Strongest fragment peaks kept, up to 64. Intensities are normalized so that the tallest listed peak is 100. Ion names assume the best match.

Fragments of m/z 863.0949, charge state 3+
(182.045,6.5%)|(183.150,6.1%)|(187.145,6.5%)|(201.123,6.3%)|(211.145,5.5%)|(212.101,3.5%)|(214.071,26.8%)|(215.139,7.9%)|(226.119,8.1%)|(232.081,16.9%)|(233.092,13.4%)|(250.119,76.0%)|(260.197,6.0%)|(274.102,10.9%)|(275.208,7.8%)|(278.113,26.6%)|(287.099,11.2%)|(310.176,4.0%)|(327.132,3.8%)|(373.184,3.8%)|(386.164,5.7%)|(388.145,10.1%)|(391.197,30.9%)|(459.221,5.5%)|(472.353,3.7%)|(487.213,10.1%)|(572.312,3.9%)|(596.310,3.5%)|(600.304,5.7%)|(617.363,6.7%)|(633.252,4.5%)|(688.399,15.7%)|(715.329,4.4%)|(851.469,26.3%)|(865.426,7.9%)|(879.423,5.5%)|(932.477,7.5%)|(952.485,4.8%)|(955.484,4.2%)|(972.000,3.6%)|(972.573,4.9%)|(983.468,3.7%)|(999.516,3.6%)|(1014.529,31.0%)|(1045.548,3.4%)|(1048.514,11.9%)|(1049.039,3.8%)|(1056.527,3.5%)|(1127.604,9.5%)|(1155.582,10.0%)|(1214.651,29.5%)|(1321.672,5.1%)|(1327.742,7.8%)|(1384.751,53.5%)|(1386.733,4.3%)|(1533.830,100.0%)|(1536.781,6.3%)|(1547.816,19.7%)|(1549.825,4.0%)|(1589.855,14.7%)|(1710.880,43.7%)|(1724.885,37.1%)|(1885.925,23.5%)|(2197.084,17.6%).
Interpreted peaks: 275.208 y2+, 617.363 y5+, 688.399 y6+, 851.469 y7+, 1014.529 y8+, 1127.604 y9+, 1214.651 y10+, 1327.742 y11+, 1384.751 y12+, 1547.816 y13+, 1710.880 y14+, 1048.514 y17++, 2197.084 y18+, 1155.582 y19++, 278.113 b2+, 391.197 b3+, 373.184 b3-H2O+, 250.119 a2+, 187.145 internal LT-CO, 201.123 internal IS, 215.139 internal LT, 274.102 internal TD[Carbamidomethyl], 287.099 internal D[Carbamidomethyl]N, 327.132 internal YY, 388.145 internal TD[Carbamidomethyl]N, 487.213 internal TD[Carbamidomethyl]NV
Sequence: NYLTD[Carbamidomethyl]NVYYGISLYYANLDKK
Certainty: 70%
Precursor neutral mass: 2586.263 Da

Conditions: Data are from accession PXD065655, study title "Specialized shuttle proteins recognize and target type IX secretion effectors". The sample was obtained from Flavobacterium johnsoniae. Sample conditions: strain: CJ1827 (streptomycin-resistant derivative of ATCC 17061); material: cell lysate; medium: Casitone Yeast Extract (CYE); extract: anti-GFP co-immunoprecipitation after DSSO cross-linking. Digestion of the proteins employed trypsin. The mass spectrometer was Q Exactive Plus. Note that fragments of known charge are reported as if singly charged.